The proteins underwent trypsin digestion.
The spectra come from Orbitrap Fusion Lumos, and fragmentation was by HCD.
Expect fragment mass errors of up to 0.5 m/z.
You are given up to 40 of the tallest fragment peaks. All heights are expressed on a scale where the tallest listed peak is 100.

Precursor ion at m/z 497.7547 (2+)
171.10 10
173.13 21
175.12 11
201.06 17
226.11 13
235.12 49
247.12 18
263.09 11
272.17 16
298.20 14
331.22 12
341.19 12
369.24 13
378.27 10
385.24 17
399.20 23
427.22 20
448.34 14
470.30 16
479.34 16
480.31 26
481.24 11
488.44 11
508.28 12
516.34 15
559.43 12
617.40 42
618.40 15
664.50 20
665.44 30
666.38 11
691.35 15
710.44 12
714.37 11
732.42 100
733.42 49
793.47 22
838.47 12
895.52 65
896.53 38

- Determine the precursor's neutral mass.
  A neutral mass of 993.495 Da follows from (m/z − 1.00728) × 2.

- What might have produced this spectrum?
  1. VYDTMIPR - near certain, 99%

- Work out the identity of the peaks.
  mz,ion
732.42,y6
895.52,y7
235.12,a2
733.42,y6+i
617.40,y5
896.53,y7+i
385.24,y3
479.34,b4
272.17,y2
618.40,y5+i
516.34,y4
448.34,y7^2
175.12,y1
714.37,y6-18
263.09,b2
378.27,b3

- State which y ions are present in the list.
  y1, y2, y3, y4, y5, y6 and y7.

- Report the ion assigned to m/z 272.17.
  You are looking at y2 at m/z 272.17, which corresponds to the last 2 residues (PR), charge 1+.

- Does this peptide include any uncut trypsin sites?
  There are none.

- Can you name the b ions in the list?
  b2, b3 and b4.